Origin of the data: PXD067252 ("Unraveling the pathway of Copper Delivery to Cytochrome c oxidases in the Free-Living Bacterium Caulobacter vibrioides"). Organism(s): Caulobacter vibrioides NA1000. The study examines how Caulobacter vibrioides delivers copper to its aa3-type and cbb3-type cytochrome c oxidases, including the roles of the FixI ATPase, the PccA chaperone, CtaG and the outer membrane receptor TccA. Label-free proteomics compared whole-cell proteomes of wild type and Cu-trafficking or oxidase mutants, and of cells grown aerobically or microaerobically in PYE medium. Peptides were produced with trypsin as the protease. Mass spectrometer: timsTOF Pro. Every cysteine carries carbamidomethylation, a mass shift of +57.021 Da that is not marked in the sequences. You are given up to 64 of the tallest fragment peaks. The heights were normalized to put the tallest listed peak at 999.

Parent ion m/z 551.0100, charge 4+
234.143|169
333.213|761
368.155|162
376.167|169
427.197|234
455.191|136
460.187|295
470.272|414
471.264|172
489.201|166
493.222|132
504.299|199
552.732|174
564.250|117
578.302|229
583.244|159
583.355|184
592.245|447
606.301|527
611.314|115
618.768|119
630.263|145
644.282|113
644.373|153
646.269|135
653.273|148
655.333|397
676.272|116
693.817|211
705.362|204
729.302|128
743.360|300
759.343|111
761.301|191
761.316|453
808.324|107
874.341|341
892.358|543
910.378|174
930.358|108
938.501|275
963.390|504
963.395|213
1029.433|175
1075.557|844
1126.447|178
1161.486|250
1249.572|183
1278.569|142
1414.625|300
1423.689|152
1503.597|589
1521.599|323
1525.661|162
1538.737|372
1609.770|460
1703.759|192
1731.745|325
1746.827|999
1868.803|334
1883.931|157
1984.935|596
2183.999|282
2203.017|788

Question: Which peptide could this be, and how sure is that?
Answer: SETHHAGGDAYHGGSGPLHVSK (confident, 99%)

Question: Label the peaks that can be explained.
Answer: 234.143 y2 | 333.213 y3 | 470.272 y4 | 583.355 y5 | 938.501 y10 | 1075.557 y11 | 655.333 y13++ | 1538.737 y16 | 1609.770 y17 | 1746.827 y18 | 1984.935 y20 | 455.191 b4 | 592.245 b5 | 892.358 b9 | 963.390 b10 | 1126.447 b11 | 1521.599 b16 | 761.316 b16++ | 1731.745 b18 | 1868.803 b19 | 611.314 y12-NH3++ | 874.341 b9-H2O | 1503.597 b16-H2O | 564.250 a5 | 1703.759 a18 | 368.155 int. ETH

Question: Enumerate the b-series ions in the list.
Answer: b4, b5, b9, b10, b11, b16, b18 and b19.

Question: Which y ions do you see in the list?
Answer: y2, y3, y4, y5, y10, y11, y13, y16, y17, y18 and y20.

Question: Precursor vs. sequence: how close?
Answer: By calculation the m/z is 551.0084, which means an error of +2.9 ppm.

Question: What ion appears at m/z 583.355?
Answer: m/z 583.355 is identified as y5, representing the last 5 residues (LHVSK), charge 1+.